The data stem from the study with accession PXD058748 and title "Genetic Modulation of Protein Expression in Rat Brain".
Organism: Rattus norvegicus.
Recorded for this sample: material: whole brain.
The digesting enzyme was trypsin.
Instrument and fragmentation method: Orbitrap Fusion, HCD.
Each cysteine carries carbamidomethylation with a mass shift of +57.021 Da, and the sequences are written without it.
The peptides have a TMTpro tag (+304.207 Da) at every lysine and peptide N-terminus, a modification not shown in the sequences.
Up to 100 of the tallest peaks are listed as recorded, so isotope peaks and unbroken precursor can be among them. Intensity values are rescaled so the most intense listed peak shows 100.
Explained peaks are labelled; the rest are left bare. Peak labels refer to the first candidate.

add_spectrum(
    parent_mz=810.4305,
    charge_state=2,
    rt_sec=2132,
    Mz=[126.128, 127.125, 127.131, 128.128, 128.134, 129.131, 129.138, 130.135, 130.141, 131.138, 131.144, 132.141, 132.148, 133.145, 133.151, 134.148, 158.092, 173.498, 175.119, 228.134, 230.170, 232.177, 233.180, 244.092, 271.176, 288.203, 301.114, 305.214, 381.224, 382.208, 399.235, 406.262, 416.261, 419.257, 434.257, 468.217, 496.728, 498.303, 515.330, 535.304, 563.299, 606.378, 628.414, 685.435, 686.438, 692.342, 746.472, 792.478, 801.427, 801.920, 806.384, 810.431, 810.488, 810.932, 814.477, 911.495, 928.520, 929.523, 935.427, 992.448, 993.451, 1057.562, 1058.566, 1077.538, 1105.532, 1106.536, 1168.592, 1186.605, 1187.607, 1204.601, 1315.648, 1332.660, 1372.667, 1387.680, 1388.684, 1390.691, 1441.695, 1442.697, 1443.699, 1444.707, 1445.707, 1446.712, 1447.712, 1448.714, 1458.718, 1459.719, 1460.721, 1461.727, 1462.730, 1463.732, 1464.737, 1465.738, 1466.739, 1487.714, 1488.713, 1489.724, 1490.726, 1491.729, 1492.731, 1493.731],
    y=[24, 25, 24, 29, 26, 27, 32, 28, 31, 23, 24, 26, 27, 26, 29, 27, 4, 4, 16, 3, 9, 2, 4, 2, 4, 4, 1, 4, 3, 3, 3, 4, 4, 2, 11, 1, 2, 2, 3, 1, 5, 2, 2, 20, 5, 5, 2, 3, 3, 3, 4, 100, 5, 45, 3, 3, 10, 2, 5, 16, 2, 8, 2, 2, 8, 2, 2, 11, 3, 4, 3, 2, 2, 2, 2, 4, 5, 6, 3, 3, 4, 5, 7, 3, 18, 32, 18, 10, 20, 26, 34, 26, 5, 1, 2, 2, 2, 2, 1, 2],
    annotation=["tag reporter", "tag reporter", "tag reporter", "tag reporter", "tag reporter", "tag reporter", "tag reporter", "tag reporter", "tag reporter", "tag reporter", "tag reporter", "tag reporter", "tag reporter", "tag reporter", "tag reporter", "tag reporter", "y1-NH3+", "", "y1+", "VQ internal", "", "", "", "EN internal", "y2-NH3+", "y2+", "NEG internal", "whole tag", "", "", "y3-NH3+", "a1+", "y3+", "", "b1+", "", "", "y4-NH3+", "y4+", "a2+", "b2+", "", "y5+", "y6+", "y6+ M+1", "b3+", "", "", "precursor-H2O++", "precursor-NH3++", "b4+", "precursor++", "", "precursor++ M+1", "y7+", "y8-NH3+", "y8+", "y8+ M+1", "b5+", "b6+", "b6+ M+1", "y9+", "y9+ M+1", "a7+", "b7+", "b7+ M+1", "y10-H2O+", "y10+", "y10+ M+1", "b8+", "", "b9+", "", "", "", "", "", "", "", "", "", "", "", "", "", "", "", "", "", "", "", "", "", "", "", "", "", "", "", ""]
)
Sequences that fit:
1. EEENEGIVQLR - 99%
Mods: only the fixed ones; Elemental formula: C62[13C]7H115N17[15N]2O25; Error: -1.4 ppm; Explained intensity: 73%; Backbone bonds with an ion: 10 of 10; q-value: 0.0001; Protein match: Cullin-5 (Cul5, Q9JJ31); Organism: Rattus norvegicus; Observed mass: 1618.846 Da